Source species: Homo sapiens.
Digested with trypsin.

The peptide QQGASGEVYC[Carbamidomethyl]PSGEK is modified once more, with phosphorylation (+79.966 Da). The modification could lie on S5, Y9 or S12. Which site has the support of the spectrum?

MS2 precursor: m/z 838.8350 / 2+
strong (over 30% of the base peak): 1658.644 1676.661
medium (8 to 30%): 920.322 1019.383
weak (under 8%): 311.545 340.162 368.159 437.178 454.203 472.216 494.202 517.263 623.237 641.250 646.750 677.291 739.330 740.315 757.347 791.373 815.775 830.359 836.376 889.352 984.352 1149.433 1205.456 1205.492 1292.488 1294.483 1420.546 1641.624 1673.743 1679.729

Y9 is the modified position, so the peptide reads QQGASGEVY[Phospho]C[Carbamidomethyl]PSGEK. Supporting ion data: y5 at 517.263 and y6 at 677.291. Fit: Y9, not S12. The observation of y7 at 920.322, y8 at 1019.383 and y10 at 1205.456 is consistent with Y9 and inconsistent with S5.

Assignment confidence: 0.99
What each peak is: b4-NH3 368.159, b5-H2O 454.203, b5 472.216, y5 517.263, b7-NH3 641.250, y11++ 646.750, y6 677.291, b8-H2O 739.330, b8-NH3 740.315, b8 757.347, y7 920.322, y8 1019.383, y10 1205.456, y11 1292.488, y13 1420.546, p 1676.661